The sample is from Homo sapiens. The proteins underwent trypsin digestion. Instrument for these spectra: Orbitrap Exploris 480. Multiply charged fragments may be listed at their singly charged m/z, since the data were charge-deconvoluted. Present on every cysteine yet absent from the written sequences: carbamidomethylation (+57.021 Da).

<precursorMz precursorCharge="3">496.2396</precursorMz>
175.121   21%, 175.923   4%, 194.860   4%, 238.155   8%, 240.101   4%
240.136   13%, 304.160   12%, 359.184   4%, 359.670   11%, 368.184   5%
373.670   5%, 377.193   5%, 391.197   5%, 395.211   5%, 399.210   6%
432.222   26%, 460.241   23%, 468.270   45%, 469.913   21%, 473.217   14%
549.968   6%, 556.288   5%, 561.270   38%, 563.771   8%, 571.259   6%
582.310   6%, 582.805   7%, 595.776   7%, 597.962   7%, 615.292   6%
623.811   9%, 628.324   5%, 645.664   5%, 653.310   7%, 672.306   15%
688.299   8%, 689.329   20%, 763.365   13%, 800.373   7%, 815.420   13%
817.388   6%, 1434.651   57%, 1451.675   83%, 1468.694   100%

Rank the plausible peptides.
#1 EKHFQQQEQER: 0.99

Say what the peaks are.
* 175.12 = y1
* 240.14 = b2-H2O
* 304.16 = y2
* 377.19 = b3-H2O
* 395.21 = b3
* 432.22 = y3
* 561.27 = y4
* 615.29 = y9²⁺
* 653.31 = b5-NH3
* 672.31 = y5-NH3
* 689.33 = y5
* 800.37 = y6-NH3
* 817.39 = y6